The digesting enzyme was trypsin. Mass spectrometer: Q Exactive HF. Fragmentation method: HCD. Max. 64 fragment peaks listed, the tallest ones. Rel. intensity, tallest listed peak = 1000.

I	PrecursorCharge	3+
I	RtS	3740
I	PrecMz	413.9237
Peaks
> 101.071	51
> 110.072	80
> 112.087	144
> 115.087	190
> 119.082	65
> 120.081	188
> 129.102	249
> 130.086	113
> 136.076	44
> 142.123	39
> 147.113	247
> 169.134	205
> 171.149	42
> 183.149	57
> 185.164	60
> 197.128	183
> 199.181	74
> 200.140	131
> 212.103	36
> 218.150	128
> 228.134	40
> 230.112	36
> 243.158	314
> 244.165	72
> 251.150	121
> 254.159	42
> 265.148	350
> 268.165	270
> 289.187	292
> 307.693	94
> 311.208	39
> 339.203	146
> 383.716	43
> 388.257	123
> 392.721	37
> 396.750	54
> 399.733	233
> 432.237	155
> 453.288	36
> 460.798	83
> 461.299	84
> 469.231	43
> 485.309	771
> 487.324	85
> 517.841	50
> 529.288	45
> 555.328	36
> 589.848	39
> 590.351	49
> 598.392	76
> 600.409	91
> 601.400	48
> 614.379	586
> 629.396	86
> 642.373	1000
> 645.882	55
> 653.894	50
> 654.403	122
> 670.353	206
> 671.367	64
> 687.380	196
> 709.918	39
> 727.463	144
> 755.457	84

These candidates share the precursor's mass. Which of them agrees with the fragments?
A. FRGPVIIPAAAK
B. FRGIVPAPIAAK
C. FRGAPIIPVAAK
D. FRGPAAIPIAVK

Result: C, FRGAPIIPVAAK. Per candidate, the matched b and y ions number 3 for A, 3 for B, 12 for C and 3 for D.

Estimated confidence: high, 99%
Assignments:
147.113 → y1+
218.150 → y2+
289.187 → y3+
388.257 → y4+
485.309 → y5+
243.158 → y5++
598.392 → y6+
432.237 → b4+
529.288 → b5+
265.148 → b5++
642.373 → b6+
755.457 → b7+
129.102 → y1-H2O+
130.086 → y1-NH3+
200.140 → y2-H2O+
614.379 → a6+
727.463 → a7+
169.134 → internal-PV-CO
197.128 → internal-PV
268.165 → internal-PVA
339.203 → internal-GAPI
112.087 → imm. R-NH3
120.081 → imm. F